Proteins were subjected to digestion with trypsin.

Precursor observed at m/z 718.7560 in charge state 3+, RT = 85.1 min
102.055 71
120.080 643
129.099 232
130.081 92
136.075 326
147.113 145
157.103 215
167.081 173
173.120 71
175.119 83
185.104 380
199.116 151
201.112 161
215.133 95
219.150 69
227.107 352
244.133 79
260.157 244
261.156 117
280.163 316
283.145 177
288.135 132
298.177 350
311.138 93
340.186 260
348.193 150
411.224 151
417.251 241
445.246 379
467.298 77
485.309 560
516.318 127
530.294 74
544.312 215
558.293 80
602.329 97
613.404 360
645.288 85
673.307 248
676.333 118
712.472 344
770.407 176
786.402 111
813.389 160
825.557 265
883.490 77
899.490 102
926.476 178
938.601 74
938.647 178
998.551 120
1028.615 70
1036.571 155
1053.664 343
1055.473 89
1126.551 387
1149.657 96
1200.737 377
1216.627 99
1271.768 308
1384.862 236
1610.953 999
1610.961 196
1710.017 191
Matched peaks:
ion	m/z
imm E	102.055
imm F	120.080
y1	147.113
b2-H2O	167.081
b3-H2O	280.163
b3	298.177
PEL internal	340.186
SLF internal	348.193
PELA internal	411.224
a4	417.251
b4	445.246
y4-H2O	467.298
y4	485.309
a5	516.318
b5	544.312
PELAF internal	558.293
y5	613.404
y6	712.472
b7	770.407
y7	825.557
b8	883.490
y8	938.647
y9	1053.664
y10	1200.737
b11	1216.627
y11	1271.768
y12	1384.862
y14	1610.953
y15	1710.017
ID: PSLFVPELAFDLLVKPQIK (confidence 0.80); or PSLFVPELAFDILVKPQIK (confidence 0.20)
I/L variants: identical fragment masses.
Neutral mass: 2153.246 Da